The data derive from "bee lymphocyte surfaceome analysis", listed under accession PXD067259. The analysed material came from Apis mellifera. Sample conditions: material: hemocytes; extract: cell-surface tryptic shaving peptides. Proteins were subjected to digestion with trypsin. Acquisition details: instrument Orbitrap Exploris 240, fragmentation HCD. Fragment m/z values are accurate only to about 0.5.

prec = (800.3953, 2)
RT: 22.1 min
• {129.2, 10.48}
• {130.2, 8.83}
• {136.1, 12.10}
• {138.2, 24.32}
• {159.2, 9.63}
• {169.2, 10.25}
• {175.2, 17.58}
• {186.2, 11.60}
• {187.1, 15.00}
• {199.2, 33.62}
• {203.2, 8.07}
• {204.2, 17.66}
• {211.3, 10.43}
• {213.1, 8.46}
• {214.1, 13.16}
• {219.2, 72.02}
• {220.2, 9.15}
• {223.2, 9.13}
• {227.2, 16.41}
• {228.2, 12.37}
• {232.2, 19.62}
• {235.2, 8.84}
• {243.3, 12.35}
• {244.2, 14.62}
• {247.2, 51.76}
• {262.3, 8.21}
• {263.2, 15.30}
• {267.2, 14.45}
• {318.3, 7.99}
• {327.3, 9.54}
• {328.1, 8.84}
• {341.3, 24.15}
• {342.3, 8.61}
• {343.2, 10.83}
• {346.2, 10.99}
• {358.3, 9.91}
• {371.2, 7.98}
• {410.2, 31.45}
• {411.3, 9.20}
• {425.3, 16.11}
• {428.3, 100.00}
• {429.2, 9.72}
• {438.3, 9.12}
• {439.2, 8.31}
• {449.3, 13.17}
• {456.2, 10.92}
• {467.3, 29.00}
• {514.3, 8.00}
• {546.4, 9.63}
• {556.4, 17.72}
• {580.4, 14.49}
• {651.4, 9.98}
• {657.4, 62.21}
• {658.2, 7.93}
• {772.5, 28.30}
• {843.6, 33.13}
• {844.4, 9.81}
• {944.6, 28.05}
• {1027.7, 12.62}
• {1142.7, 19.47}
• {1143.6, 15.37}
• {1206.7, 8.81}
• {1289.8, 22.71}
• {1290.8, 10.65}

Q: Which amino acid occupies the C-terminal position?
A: Arginine [R].

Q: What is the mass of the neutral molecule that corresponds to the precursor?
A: The calculation (m/z − 1.00728) × 2 returns 1598.776 Da.

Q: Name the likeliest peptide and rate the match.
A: VFFDM[+15.9949]TADTKPVGR
Probability: 0.99

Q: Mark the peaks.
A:
175.2 → y1
214.1 → y2-18
219.2 → a2
232.2 → y2
247.2 → b2
410.2 → y4-18
428.3 → y4
429.2 → y4 M+1
546.4 → y10^2
556.4 → y5
657.4 → y6
772.5 → y7
843.6 → y8
844.4 → y8 M+1
944.6 → y9
1206.7 → y11